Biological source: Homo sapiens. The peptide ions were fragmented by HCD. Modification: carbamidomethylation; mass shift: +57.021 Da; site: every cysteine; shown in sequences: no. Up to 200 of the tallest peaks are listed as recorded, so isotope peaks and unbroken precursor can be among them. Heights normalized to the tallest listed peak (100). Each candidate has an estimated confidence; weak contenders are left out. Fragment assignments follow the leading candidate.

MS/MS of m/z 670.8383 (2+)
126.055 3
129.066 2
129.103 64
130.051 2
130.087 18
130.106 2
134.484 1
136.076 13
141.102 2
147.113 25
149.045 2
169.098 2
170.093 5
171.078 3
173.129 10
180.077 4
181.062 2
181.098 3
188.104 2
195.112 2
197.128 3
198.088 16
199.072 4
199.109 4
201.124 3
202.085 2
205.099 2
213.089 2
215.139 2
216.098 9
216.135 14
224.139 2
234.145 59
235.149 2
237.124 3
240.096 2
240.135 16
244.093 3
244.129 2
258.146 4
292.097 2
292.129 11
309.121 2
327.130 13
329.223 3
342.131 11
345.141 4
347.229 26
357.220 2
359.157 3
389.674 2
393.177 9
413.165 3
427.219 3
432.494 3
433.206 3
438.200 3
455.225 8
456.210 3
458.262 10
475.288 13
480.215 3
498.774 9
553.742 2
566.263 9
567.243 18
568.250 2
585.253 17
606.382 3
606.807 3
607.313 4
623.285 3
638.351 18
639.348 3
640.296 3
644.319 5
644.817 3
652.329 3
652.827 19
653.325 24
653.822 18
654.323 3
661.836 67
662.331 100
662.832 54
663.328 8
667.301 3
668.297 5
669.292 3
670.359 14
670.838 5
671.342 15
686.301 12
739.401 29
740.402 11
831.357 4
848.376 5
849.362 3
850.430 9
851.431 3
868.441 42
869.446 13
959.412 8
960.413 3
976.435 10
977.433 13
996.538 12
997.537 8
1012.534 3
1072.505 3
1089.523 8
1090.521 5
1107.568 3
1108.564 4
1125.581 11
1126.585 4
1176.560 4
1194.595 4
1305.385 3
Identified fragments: y1 +K (147.113) | y2 +S (234.145) | y3 +L (347.229) | y4 +Q (475.288) | y5 +Y (638.351) | y6 +T (739.401) | y7 +E (868.441) | y8 +K (996.538) | y8 2+ (498.774) | y9 +E (1125.581) | y10 2+ +S (606.807) | b2 +QS (216.098) | b3 +E (345.141) | y1-H2O (129.103) | y1-NH3 (130.087) | y2-H2O (216.135) | y3-H2O (329.223) | y4-NH3 (458.262) | y7-H2O (850.430) | y9-H2O (1107.568) | y9-NH3 (1108.564) | y10-H2O (1194.595) | b2-H2O (198.088) | b2-NH3 (199.072) | b3-H2O (327.130) | b4-H2O (455.225) | b4-NH3 (456.210) | b5-NH3 (585.253) | b6-NH3 (686.301) | b7-H2O (848.376) | b7-NH3 (849.362) | b8-H2O (976.435) | b9-H2O (1089.523) | b10-H2O (1176.560) | a2 (188.104) | precursor-H2O 2+ (661.836) | precursor-NH3 2+ (662.331) | precursor 2+ (670.838) | LS-CO internal (173.129) | LS internal (201.124) | EK-H2O internal (240.135) | EK internal (258.146) | YQ internal (292.129) | TYQ internal (393.177) | imm(Y) (136.076) | y1-H2O isotope (130.106) | y2 isotope (235.149) | y10 2+ isotope (607.313) | precursor-NH3 2+ isotope (662.832) | precursor-NH3 2+ 2nd isotope (663.328) | y6 isotope (740.402) | y7-H2O isotope (851.431) | y7 isotope (869.446) | y8 isotope (997.537) | b9-H2O isotope (1090.521) | y9 isotope (1126.585)
Candidate: QSEKETYQLSK
P(correct): 0.99
Not ruled out: none found
Theoretical neutral mass: 1339.6620 Da | Bond coverage: 10 of 10 | Protein match: WD repeat and coiled-coil-containing protein (WDCP, Q9H6R7) | Location: 549-559 | Protein's organism: Homo sapiens | Precursor neutral mass: 1339.662 Da